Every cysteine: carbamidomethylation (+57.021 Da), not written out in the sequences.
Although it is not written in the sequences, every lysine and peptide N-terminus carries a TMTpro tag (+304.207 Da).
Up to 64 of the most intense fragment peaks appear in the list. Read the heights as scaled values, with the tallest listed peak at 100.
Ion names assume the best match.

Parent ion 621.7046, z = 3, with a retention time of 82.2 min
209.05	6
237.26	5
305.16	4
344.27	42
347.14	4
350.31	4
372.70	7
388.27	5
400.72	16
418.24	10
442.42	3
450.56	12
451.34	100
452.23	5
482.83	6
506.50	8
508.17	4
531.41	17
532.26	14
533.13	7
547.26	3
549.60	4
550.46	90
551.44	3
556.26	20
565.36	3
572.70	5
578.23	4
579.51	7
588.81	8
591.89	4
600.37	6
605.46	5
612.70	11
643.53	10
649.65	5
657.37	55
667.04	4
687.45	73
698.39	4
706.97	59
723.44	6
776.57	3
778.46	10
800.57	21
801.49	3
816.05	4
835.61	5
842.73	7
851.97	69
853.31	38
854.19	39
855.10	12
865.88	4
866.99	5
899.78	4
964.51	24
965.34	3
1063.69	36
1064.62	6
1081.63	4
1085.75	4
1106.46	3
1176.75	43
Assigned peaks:
y4++ 400.72
b1 or b5++ 418.24
y5++ 450.56
y1 451.34
y1 iso1 452.23
b2 531.41
y2 550.46
y2 iso1 551.44
b8++ 588.81
b3-H2O 600.37
b9++ 657.37
y9++ 667.04
y3 687.45
b10++ 706.97
y10++ 723.44
b4 778.46
y4 800.57
y4 iso1 801.49
b5 835.61
b6 964.51
b6 iso1 965.34
b7 1063.69
b7 iso1 1064.62
y7 1085.75
b8 1176.75
Candidate: ILSCGEVIHVK
Match probability: 0.99
Lower-ranked matches: nothing close
PTMs: only the fixed ones
Mass error: -1.3 ppm
Bond coverage: 9 of 10
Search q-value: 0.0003

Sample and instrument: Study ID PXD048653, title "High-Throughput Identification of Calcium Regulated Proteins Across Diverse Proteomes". Sample source (organism): Homo sapiens. HEK293T lysate mixed with EGTA, CaCl2, MgCl2 or both, heated 42-62 °C, soluble fraction collected; reduced, alkylated, SP3 cleanup, LysC/trypsin digestion, TMTpro labelling, fractionation; Orbitrap Eclipse LC-MS/MS. Recorded for this sample: strain: HEK293T; material: cell lysate, soluble fraction after heating; treatment: thermal gradient 42-62 °C (PISA); fraction: 2. The digesting enzyme was trypsin. Instrument: Orbitrap Eclipse; fragmentation: CID. The fragment scans are low resolution (about ±0.5 m/z).